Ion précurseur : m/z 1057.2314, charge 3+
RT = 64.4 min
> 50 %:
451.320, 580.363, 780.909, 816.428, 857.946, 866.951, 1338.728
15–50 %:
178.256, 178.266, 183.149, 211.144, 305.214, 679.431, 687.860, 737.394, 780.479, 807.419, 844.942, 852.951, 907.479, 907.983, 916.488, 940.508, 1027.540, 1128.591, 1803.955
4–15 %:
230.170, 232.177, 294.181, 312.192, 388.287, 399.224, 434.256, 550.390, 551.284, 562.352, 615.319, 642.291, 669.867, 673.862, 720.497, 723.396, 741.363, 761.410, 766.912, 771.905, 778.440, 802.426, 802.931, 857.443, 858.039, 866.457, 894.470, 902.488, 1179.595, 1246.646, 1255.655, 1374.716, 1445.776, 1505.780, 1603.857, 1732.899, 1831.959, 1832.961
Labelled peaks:
183.149,PI-CO internal
211.144,PI internal
294.181,PIT-H2O internal
305.214,intact tag
312.192,PIT internal
399.224,PITS internal
434.256,b1
451.320,y1
562.352,y2-H2O
580.363,y2
615.319,b8-NH3²⁺
669.867,y9²⁺
679.431,y3
687.860,b9²⁺
737.394,b10²⁺
761.410,b4-NH3
771.905,b11-H2O²⁺
778.440,b4
780.479,y4
780.909,b11²⁺
807.419,b12-H2O²⁺
816.428,b12²⁺
857.946,b13-H2O²⁺
866.951,b13²⁺
907.479,b14-H2O²⁺
907.983,b14-H2O²⁺+i
916.488,b14²⁺
940.508,y5
1027.540,y6
1128.591,y7
1246.646,b8
1338.728,y9
1374.716,b9
1732.899,b13
1831.959,b14
1832.961,b14+i
Suggested sequence: (tmtpro)-ETSRPNWAQVSATVPITSC(cam)TVEK(tmtpro) [firm]
Mods: a TMTpro tag on the N-terminus, carbamidomethylation on C19 and a TMTpro tag on K23; Elemental formula: C125[13C]14H227N33[15N]4O44S; Calculated mass: 3168.6734 Da; Matched intensity: 77%; Bonds covered: 16 of 22; Protein: Titin (Ttn, A2ASS6); Species: Mus musculus; Precursor neutral mass: 3168.672 Da

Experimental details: The biological material was derived from Mus musculus. Experimental condition: material: heart. Cleavage enzyme: trypsin. The instrument in this experiment was Orbitrap Fusion Lumos; ions were fragmented by HCD.